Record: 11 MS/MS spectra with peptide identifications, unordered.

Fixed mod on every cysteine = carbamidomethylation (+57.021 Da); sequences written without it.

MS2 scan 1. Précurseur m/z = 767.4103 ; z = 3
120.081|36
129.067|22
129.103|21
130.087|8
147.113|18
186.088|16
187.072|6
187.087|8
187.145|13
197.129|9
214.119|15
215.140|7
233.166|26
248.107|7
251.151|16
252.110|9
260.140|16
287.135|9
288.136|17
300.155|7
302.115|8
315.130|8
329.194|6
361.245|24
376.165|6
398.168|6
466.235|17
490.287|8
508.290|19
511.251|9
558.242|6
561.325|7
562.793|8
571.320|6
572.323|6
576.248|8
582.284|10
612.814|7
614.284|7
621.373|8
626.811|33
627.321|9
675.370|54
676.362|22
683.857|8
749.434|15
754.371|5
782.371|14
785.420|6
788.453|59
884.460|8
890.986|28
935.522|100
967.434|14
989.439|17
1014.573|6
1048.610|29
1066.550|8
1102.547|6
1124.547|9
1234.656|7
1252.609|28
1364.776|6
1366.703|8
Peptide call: KELHLQSTEGEIFLNAETIK 0.99
Monoisotopic mass: 2299.2060 Da
Intensity explained: 58%
Order not fixed by the main ion series: K1-H4, S7-E9, G10-E11, T18-I19
Peak identities: 120.081 = Imm-F; 129.103 = y1-18; 130.087 = y1-17; 147.113 = y1; 186.088 = int(NA); 187.072 = int(EG); 187.145 = int(TI-28); 197.129 = int(TI-18); 215.140 = int(TI); 251.151 = int(LH); 300.155 = int(GEI); 315.130 = int(NAE); 361.245 = y3; 490.287 = y4; 508.290 = b4; 561.325 = y5; 621.373 = b5; 626.811 = b11(2+); 675.370 = y6; 749.434 = b6; 788.453 = y7; 935.522 = y8; 1048.610 = y9; 1066.550 = b9; 1234.656 = y11; 1252.609 = b11

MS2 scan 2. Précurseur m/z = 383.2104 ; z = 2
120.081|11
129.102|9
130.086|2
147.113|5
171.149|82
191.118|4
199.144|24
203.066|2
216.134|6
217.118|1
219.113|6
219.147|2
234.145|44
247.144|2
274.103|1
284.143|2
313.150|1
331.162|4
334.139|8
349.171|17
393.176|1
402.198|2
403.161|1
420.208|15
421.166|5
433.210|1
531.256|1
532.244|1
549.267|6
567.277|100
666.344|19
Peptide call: VVFADSK 0.99
Monoisotopic mass: 764.4069 Da
Intensity explained: 97%
Order not fixed by the main ion series: none
Peak identities: 120.081 = Imm-F; 129.102 = y1-18; 130.086 = y1-17; 147.113 = y1; 171.149 = a2; 191.118 = int(FA-28); 199.144 = b2; 203.066 = int(DS); 216.134 = y2-18; 217.118 = y2-17; 219.113 = int(FA); 219.147 = int(VF-28); 234.145 = y2; 247.144 = int(VF); 274.103 = int(ADS); 284.143 = y5(2+); 331.162 = y3-18; 334.139 = int(FAD); 349.171 = y3; 402.198 = y4-18; 420.208 = y4; 433.210 = int(VFAD); 549.267 = y5-18; 567.277 = y5; 666.344 = y6

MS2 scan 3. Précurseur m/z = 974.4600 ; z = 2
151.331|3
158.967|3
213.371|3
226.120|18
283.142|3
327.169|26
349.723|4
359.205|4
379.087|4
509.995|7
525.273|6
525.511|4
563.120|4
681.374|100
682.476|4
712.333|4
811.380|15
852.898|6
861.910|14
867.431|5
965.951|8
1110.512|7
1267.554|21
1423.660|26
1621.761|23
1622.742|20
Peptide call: PQTPTPSEQDADPGPASPR 0.90
Monoisotopic mass: 1946.8970 Da
Intensity explained: 83%
Order not fixed by the main ion series: P1-Q2, P4-T5, P6-E8, Q9-D10, A11-D12, P13-A16, S17-R19
Peak identities: 226.120 = b2; 327.169 = b3; 359.205 = y3; 525.273 = b5; 681.374 = y7; 712.333 = y14(2+); 811.380 = y16(2+); 852.898 = y17-18(2+); 861.910 = y17(2+); 867.431 = y9; 965.951 = precursor-17(2+); 1110.512 = y11; 1267.554 = b12; 1423.660 = y14; 1621.761 = y16

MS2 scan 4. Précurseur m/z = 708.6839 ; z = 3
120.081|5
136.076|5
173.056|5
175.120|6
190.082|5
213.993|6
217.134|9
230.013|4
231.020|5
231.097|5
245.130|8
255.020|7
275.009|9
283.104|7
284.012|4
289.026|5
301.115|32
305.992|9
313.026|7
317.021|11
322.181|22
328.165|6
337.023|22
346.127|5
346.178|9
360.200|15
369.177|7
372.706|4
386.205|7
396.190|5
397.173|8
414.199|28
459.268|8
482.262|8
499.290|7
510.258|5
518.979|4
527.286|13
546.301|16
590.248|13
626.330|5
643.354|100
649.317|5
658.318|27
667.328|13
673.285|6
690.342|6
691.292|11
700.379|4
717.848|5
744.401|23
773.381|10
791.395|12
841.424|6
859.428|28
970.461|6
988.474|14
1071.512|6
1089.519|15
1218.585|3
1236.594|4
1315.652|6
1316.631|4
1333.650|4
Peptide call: N[Deamidated]GQLIYTPFTEDTPSVGQR 0.95
Monoisotopic mass: 2123.0171 Da
Intensity explained: 80%
Order not fixed by the main ion series: N1-G2, G17-Q18
Peak identities: 120.081 = Imm-F; 136.076 = Imm-Y; 173.056 = b2; 175.120 = y1; 217.134 = int(PF-28); 231.097 = int(TE); 245.130 = int(PF); 283.104 = b3-18; 301.115 = b3; 322.181 = y6(2+); 328.165 = int(TPF-18); 346.127 = int(TED); 346.178 = int(TPF); 360.200 = y3; 372.706 = y7(2+); 386.205 = a4; 396.190 = b4-18; 397.173 = b4-17; 414.199 = b4; 459.268 = y4; 499.290 = a5; 510.258 = b5-17; 527.286 = b5; 546.301 = y5; 590.248 = int(PFTED); 626.330 = y6-17; 643.354 = y6; 658.318 = y12-18(2+); 667.328 = y12(2+); 690.342 = b6; 691.292 = int(PFTEDT); 717.848 = y13(2+); 744.401 = y7; 773.381 = b7-18; 791.395 = b7; 841.424 = y8-18; 859.428 = y8; 970.461 = y9-18; 988.474 = y9; 1071.512 = y10-18; 1089.519 = y10; 1218.585 = y11-18; 1236.594 = y11; 1333.650 = y12

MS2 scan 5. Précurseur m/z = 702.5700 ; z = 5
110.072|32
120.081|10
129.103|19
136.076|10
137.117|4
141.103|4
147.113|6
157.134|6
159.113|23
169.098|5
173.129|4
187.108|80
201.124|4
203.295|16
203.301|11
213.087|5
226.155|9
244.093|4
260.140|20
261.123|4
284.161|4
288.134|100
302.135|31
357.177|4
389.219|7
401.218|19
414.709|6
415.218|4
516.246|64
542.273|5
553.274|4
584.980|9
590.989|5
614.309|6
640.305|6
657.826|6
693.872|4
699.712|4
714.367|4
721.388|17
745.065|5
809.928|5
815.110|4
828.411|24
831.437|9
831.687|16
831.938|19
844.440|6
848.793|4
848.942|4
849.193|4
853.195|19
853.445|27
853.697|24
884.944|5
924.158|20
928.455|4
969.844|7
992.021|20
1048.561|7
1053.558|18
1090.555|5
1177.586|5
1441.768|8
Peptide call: VSSSIQHPETPLHISGFHLPYKPKPPQETEK 0.90
Monoisotopic mass: 3507.8151 Da
Intensity explained: 40%
Order not fixed by the main ion series: V1-S2, S3-Q6, P8-E9, P11-L12, S15-L19, P20-K22, P23-K24, P25-E30
Peak identities: 110.072 = Imm-H; 120.081 = Imm-F; 129.103 = y1-18; 136.076 = Imm-Y; 147.113 = y1; 159.113 = a2; 169.098 = b2-18; 187.108 = b2; 357.177 = y6-18(2+); 389.219 = int(PYK); 414.709 = y7(2+); 721.388 = y12(2+); 745.065 = y19(3+); 815.110 = y21(3+); 828.411 = y7; 848.793 = y22(3+); 924.158 = y24(3+); 969.844 = y25(3+); 992.021 = y17(2+); 1048.561 = y18(2+); 1053.558 = y9; 1441.768 = y12

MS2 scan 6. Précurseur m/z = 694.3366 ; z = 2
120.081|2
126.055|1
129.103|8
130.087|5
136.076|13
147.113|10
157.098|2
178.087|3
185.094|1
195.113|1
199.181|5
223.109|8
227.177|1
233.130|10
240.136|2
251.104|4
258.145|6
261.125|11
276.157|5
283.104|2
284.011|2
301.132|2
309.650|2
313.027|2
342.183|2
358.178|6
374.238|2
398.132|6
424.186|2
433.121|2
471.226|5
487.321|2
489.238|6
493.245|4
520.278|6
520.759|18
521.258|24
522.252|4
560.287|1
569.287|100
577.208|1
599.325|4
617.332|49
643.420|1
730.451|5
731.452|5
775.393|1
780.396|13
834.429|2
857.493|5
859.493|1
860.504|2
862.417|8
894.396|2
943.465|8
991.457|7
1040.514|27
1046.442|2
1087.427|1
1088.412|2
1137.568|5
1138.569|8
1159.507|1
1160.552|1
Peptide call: YSPPYYPPFEK 0.99
Monoisotopic mass: 1386.6496 Da
Intensity explained: 72%
Order not fixed by the main ion series: Y1-S2, P8-F9
Peak identities: 120.081 = Imm-F; 129.103 = y1-18; 130.087 = y1-17; 136.076 = Imm-Y; 147.113 = y1; 157.098 = int(SP-28); 185.094 = int(SP); 195.113 = int(PP); 223.109 = a2; 233.130 = int(PY-28); 251.104 = b2; 258.145 = y2-18; 261.125 = int(PY); 276.157 = y2; 342.183 = int(PPF); 358.178 = int(PPY); 424.186 = int(PYY); 471.226 = int(PPFE); 520.278 = y4; 520.759 = y8(2+); 560.287 = y9-18(2+); 569.287 = y9(2+); 599.325 = y5-18; 617.332 = y5; 780.396 = y6; 943.465 = y7; 1040.514 = y8; 1137.568 = y9

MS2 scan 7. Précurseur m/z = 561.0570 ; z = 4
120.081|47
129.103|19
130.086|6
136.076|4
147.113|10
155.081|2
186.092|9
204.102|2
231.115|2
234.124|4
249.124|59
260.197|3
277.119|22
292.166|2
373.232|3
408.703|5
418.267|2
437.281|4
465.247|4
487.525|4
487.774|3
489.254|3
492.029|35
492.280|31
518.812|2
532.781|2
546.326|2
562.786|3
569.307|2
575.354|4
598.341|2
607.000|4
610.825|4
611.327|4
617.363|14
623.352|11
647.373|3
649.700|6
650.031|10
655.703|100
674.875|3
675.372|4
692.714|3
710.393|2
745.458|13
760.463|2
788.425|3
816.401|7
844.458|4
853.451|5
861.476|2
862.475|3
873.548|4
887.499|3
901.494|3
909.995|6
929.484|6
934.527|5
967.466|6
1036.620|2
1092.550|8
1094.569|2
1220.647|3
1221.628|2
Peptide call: FEPGTQRFELYKKAQASLK 0.99
Monoisotopic mass: 2240.1954 Da
Intensity explained: 74%
Order not fixed by the main ion series: F1-E2, G4-R7, F8-E9, A16-S17
Peak identities: 120.081 = Imm-F; 129.103 = y1-18; 130.086 = y1-17; 136.076 = Imm-Y; 147.113 = y1; 155.081 = int(PG); 249.124 = a2; 260.197 = y2; 277.119 = b2; 292.166 = int(YK); 373.232 = y7(2+); 408.703 = b7(2+); 418.267 = y4; 437.281 = y8(2+); 492.029 = y17(4+); 492.280 = y17(4+) isotope; 518.812 = y9(2+); 546.326 = y5; 575.354 = y10(2+); 617.363 = y6; 623.352 = y16(3+); 655.703 = y17(3+); 745.458 = y7; 816.401 = b7; 873.548 = y8; 934.527 = y16(2+); 1036.620 = y9

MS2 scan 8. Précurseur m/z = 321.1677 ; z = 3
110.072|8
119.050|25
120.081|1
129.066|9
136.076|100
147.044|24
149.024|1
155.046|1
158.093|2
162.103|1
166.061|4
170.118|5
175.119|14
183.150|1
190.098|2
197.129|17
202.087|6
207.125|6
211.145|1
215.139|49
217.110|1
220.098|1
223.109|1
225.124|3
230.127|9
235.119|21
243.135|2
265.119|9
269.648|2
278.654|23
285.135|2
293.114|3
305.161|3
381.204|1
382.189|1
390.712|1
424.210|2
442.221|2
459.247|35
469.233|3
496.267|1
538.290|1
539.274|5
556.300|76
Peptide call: YEIPHFR 0.95
Monoisotopic mass: 960.4818 Da
Intensity explained: 78%
Order not fixed by the main ion series: Y1-E2, H5-F6
Peak identities: 110.072 = Imm-H; 120.081 = Imm-F; 136.076 = Imm-Y; 158.093 = y1-17; 175.119 = y1; 183.150 = int(IP-28); 207.125 = int(PH-28); 211.145 = int(IP); 215.139 = int(EI-28); 225.124 = int(EI-18); 230.127 = y3(2+); 235.119 = int(PH); 243.135 = int(EI); 265.119 = a2; 278.654 = y4(2+); 285.135 = int(HF); 293.114 = b2; 305.161 = y2-17; 382.189 = int(PHF); 390.712 = y6-18(2+); 442.221 = y3-17; 459.247 = y3; 538.290 = y4-18; 539.274 = y4-17; 556.300 = y4

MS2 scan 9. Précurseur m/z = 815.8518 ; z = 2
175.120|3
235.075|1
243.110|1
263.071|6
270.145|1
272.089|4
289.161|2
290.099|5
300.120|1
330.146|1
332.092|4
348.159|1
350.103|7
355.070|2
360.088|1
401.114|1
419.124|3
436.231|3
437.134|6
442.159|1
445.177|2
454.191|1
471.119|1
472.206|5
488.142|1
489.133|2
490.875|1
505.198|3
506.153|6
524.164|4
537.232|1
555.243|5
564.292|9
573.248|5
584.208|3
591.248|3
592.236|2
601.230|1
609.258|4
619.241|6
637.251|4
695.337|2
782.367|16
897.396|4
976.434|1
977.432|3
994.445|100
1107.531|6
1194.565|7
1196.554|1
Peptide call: SSDM[Oxidation]SLPDSMGAFNR 0.99
Monoisotopic mass: 1629.6763 Da
Intensity explained: 82%
Order not fixed by the main ion series: S1-D3, G11-A12
Peak identities: 175.120 = y1; 235.075 = int(M[Oxidation]S); 263.071 = int(DM[Oxidation]); 272.089 = b3-18; 289.161 = y2; 290.099 = b3; 300.120 = int(PDS); 332.092 = int(SDM[Oxidation]-18); 348.159 = int(M[Oxidation]SL); 350.103 = int(SDM[Oxidation]); 419.124 = b4-18; 436.231 = y3; 437.134 = b4; 506.153 = b5-18; 524.164 = b5; 564.292 = y5; 609.258 = a6; 619.241 = b6-18; 637.251 = b6; 695.337 = y6; 782.367 = y7; 897.396 = y8; 976.434 = y9-18; 977.432 = y9-17; 994.445 = y9; 1107.531 = y10; 1194.565 = y11

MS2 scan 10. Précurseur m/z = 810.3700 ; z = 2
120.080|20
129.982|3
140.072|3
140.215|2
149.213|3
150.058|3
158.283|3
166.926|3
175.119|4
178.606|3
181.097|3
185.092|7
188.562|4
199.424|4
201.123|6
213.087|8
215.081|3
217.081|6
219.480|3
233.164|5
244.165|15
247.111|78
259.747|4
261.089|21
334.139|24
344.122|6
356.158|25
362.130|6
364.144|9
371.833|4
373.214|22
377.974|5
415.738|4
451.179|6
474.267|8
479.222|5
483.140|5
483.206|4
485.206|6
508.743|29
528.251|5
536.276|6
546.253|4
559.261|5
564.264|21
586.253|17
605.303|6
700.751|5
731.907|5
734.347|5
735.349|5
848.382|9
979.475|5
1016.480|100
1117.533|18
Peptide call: Q[Deamidated]LMETPANEMTPTR 0.98
Monoisotopic mass: 1618.7331 Da
Intensity explained: 46%
Order not fixed by the main ion series: Q1-E4, P6-A7, P12-T13
Peak identities: 175.119 = y1; 261.089 = int(ME); 356.158 = b3-18; 373.214 = y3; 474.267 = y4; 485.206 = b4-18; 508.743 = y9(2+); 559.261 = y10(2+); 586.253 = b5-18; 605.303 = y5; 734.347 = y6; 848.382 = y7; 1016.480 = y9; 1117.533 = y10

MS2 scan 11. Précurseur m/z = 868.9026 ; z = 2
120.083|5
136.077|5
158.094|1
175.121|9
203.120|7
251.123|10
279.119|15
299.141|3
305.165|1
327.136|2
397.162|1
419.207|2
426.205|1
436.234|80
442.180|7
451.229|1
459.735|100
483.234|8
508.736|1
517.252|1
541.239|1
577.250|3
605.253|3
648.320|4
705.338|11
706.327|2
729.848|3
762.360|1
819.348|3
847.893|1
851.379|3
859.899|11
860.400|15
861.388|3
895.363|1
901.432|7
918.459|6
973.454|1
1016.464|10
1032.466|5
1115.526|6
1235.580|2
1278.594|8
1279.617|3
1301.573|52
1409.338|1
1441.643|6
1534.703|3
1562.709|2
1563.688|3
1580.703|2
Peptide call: FMYYVDGRGPDGGFR 0.99
Monoisotopic mass: 1735.7777 Da
Intensity explained: 90%
Order not fixed by the main ion series: F1-M2, G7-R8, P10-D11, G12-F14
Peak identities: 120.083 = Imm-F; 136.077 = Imm-Y; 158.094 = y1-17; 175.121 = y1; 251.123 = a2; 279.119 = b2; 299.141 = int(YY-28); 305.165 = y2-17; 327.136 = int(YY); 419.207 = y4-17; 426.205 = int(YYV); 436.234 = y4; 442.180 = b3; 459.735 = y9(2+); 508.736 = y10-17(2+); 517.252 = y10(2+); 577.250 = a4; 605.253 = b4; 648.320 = y6; 705.338 = y7; 729.848 = y13(2+); 819.348 = b6; 859.899 = precursor-18(2+); 860.400 = precursor-17(2+); 901.432 = y9-17; 918.459 = y9; 1016.464 = y10-17; 1032.466 = b8; 1115.526 = y11-17; 1278.594 = y12-17; 1301.573 = b11; 1441.643 = y13-17; 1562.709 = b14

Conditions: The sample originates from Homo sapiens. Proteins were digested with trypsin. Fragmentation = HCD.